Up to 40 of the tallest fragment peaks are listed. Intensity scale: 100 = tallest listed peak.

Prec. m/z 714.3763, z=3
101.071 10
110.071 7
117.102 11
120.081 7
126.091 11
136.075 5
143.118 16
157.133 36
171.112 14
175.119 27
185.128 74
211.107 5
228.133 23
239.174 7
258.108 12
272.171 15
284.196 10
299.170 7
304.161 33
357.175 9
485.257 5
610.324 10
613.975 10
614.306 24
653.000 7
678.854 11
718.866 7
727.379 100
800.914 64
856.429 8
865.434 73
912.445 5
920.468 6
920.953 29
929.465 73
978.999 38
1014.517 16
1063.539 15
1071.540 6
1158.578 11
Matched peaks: 175.12 (y1 +R) | 304.16 (y2 +E) | 1063.54 (y8) | 610.32 (y9(2+) +R) | 678.85 (y10(2+) +H) | 727.38 (y11(2+) +P) | 800.91 (y12(2+) +F) | 865.43 (y13(2+) +E) | 929.47 (y14(2+) +Q) | 979.00 (y15(2+) +V) | 653.00 (y15(3+)) | 1014.52 (y16(2+) +A) | 185.13 (b2 +LA) | 284.20 (b3 +V) | 718.87 (y11-NH3(2+)) | 856.43 (y13-H2O(2+)) | 920.95 (y14-NH3(2+)) | 157.13 (a2) | 171.11 (internal AV) | 228.13 (internal VQ) | 258.11 (internal QE) | 299.17 (internal AVQ) | 357.18 (internal VQE) | 101.07 (imm(Q)) | 110.07 (imm(H)) | 120.08 (imm(F)) | 126.09 (imm(K(ac)-NH3)) | 136.08 (imm(Y)) | 143.12 (imm(K(ac)))
Top hit: LAVQEFPHRPK[+42.0106]TVYEER, probability 99%
Modified residues: acetylation on K11
Calculated mass: 2140.1065 Da
Precursor mass error: +0.2 ppm
Intensity explained: 88%
Bonds covered: 11 of 16
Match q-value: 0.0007
Protein match: Histidine phosphatase family protein (SCO1809, Q9S280)
Observed mass: 2140.107 Da
Residues the ladder does not order: P10-E15

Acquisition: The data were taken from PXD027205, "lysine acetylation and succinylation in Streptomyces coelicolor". The sample comes from Streptomyces coelicolor. Recorded for this sample: strain: M145; material: mycelium cells; medium: TSB with 50 mM glucose; time: log phase, 2 days. Digestion of the proteins employed trypsin. MS instrument: Q Exactive HF-X | fragmentation: HCD.